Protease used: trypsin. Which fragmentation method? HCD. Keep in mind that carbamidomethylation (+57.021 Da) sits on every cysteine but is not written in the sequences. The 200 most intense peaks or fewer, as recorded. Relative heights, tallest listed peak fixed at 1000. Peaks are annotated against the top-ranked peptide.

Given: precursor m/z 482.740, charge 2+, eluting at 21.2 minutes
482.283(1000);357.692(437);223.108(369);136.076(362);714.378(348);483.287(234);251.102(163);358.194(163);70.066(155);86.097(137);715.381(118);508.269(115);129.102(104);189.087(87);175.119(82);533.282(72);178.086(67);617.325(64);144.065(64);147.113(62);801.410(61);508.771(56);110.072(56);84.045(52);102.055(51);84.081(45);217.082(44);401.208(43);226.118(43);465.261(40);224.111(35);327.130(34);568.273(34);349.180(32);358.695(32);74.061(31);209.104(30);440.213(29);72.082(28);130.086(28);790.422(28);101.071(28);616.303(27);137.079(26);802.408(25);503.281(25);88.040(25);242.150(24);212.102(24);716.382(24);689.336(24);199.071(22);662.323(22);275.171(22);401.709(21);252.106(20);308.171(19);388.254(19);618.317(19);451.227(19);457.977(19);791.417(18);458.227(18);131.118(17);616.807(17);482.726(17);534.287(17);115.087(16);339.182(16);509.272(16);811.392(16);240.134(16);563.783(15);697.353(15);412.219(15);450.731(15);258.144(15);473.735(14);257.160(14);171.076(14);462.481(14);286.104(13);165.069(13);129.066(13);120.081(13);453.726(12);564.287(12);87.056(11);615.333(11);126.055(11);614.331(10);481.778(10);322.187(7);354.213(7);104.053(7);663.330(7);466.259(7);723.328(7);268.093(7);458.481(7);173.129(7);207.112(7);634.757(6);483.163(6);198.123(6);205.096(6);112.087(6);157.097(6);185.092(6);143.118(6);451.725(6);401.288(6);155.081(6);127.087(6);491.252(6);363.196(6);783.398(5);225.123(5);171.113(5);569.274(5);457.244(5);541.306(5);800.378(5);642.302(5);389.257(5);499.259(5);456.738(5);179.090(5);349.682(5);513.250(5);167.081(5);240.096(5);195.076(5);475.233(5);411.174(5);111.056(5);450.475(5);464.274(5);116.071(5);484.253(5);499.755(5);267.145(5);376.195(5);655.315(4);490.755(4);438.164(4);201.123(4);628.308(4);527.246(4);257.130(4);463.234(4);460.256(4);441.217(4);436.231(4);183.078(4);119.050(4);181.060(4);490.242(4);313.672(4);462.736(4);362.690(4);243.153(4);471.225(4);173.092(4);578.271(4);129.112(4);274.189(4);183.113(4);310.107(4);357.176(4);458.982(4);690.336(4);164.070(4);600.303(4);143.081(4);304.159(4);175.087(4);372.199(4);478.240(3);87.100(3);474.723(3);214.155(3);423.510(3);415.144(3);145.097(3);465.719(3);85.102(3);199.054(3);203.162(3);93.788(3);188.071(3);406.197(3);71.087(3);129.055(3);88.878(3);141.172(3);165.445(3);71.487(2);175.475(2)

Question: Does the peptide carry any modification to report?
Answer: No, none.

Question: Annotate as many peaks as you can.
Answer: 147.113 [y1 +K], 275.171 [y2 +Q], 388.254 [y3 +L], 503.281 [y4 +D], 617.325 [y5 +N], 714.378 [y6 +P], 357.692 [y6(2+)], 801.410 [y7 +S], 401.208 [y7(2+)], 251.102 [b2 +YS], 129.102 [y1-H2O], 130.086 [y1-NH3], 257.160 [y2-H2O], 258.144 [y2-NH3], 600.303 [y5-NH3], 697.353 [y6-NH3], 349.180 [y6-NH3(2+)], 783.398 [y7-H2O], 223.108 [a2], 473.735 [precursor-H2O(2+)], 157.097 [int(SP-CO)], 167.081 [int(SP-H2O)], 185.092 [int(SP)], 212.102 [int(PN)], 214.155 [int(LQ-CO)], 242.150 [int(LQ)], 327.130 [int(PND)], 357.176 [int(DLQ)], 440.213 [int(PNDL)], 568.273 [int(PNDLQ)], 70.066 [immonium P], 84.045 [immonium Q-NH3], 84.081 [immonium K-NH3], 86.097 [immonium L/I], 87.056 [immonium N], 88.040 [immonium D], 101.071 [immonium Q], 136.076 [immonium Y], 87.100 [immonium L/I+i], 137.079 [immonium Y+i], 224.111 [a2+i], 243.153 [int(LQ)+i], 252.106 [b2+i], 349.682 [y6-NH3(2+)+i], 358.194 [y6(2+)+i], 358.695 [y6(2+)+2i], 389.257 [y3+i], 401.709 [y7(2+)+i], 441.217 [int(PNDL)+i], 569.274 [int(PNDLQ)+i], 715.381 [y6+i], 716.382 [y6+2i], 802.408 [y7+i]

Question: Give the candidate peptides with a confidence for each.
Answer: YSPNDLQK (99%)

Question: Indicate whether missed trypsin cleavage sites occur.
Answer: No missed sites.

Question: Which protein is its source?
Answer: Zinc finger protein 518A (ZNF518A, Q6AHZ1), residues 130 to 137.

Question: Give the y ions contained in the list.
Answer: y1, y2, y3, y4, y5, y6 and y7.

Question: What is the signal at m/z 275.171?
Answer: Peak at m/z 275.171, assigned y2: the last 2 residues (QK), charge 1+.